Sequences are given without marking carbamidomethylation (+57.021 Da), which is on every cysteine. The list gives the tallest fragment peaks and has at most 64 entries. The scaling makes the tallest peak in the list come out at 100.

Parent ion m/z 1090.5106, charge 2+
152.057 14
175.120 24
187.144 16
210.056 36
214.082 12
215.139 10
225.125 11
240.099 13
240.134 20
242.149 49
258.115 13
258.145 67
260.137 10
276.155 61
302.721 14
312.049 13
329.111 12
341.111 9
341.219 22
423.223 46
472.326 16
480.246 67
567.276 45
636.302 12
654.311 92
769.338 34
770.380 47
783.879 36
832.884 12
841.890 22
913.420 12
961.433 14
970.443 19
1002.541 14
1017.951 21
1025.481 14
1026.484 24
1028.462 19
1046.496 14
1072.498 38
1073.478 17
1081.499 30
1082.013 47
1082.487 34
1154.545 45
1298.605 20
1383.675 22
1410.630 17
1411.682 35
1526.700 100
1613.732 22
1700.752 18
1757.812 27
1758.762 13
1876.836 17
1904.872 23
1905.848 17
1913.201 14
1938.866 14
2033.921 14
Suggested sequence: LQQEDRPSAEGSIDSSGFEK, firm, 99%
Formula: C90H142N26O37
Cleavages seen: 13 of 19
Source protein: Reticulon-like protein (ret-1, G5EDI2)
Measured neutral mass: 2179.007 Da
Marked peaks: 225.125: b2-NH3, 242.149: b2, 258.145: y2-H2O, 276.155: y2, 423.223: y3, 480.246: y4, 567.276: y5, 636.302: y6-H2O, 654.311: y6, 769.338: y7, 770.380: b6, 783.879: y15 2+, 832.884: y16-NH3 2+, 841.890: b16-H2O 2+, 961.433: y18-NH3 2+, 1025.481: b9, 1026.484: y10, 1081.499: precursor-H2O 2+, 1082.013: precursor-NH3 2+, 1154.545: b10, 1298.605: b12, 1410.630: y14, 1411.682: b13, 1526.700: b14, 1613.732: b15, 1700.752: b16, 1757.812: b17, 1904.872: b18, 1938.866: y18, 2033.921: b19

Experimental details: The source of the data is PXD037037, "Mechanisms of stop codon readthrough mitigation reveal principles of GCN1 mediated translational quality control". Species listed for the study: Caenorhabditis elegans and Homo sapiens. The peptides come from proteins digested with trypsin. Which instrument and fragmentation? Q Exactive HF and HCD.